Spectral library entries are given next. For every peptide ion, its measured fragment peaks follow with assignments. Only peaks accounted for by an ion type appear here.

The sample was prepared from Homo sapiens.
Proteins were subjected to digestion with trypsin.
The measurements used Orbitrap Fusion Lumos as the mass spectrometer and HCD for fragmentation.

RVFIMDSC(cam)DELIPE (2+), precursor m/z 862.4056
120.0806	3	Imm-F
148.0602	1	y1
227.1028	1	y2-18
245.0759	3	int(DE)
245.1129	100	y2
261.1583	1	int(FI)
358.1974	2	y3
403.2441	2	b3
425.2177	1	b7^2+
492.1402	1	int(SC(cam)DE)
516.3294	3	b4
562.7459	2	b9^2+
647.3694	2	b5
762.3946	8	b6
849.4276	2	b7
1009.4583	4	b8
1124.4834	9	b9
1225.5371	2	a10
1253.5269	19	b10
1338.6167	4	a11
1366.6100	23	b11
1451.6989	21	a12
1452.7010	26	a12 isotope
1479.6932	30	b12
1480.6958	45	b12 isotope
Confidence in the match: 99%